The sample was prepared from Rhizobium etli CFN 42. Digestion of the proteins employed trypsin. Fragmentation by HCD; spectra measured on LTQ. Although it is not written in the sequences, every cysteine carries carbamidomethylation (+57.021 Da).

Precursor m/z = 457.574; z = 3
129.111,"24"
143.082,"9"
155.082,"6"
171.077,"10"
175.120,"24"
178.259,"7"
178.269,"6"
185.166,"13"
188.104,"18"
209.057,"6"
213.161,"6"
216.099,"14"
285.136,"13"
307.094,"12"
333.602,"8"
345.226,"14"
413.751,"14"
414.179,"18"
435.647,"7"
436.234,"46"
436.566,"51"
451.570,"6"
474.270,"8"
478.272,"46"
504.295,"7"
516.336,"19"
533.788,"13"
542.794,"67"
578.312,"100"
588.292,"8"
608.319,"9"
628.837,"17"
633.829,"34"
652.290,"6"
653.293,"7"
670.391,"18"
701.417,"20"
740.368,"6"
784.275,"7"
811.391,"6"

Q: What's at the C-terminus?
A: Arginine, symbol R.

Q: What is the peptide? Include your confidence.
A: NTAEERPVEIGR (0.99)

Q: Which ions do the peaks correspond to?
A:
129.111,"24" ?
143.082,"9" ?
155.082,"6" ?
171.077,"10" ?
175.120,"24" y1
178.259,"7" ?
178.269,"6" ?
185.166,"13" ?
188.104,"18" a2
209.057,"6" ?
213.161,"6" ?
216.099,"14" b2
285.136,"13" ?
307.094,"12" ?
333.602,"8" ?
345.226,"14" y3
413.751,"14" y7 2+
414.179,"18" ?
435.647,"7" ?
436.234,"46" ?
436.566,"51" ?
451.570,"6" prec-H2O 3+
474.270,"8" y4
478.272,"46" y8 2+
504.295,"7" ?
516.336,"19" ?
533.788,"13" y9-H2O 2+
542.794,"67" y9 2+
578.312,"100" y10 2+
588.292,"8" ?
608.319,"9" ?
628.837,"17" y11 2+
633.829,"34" ?
652.290,"6" ?
653.293,"7" ?
670.391,"18" y6
701.417,"20" ?
740.368,"6" ?
784.275,"7" ?
811.391,"6" ?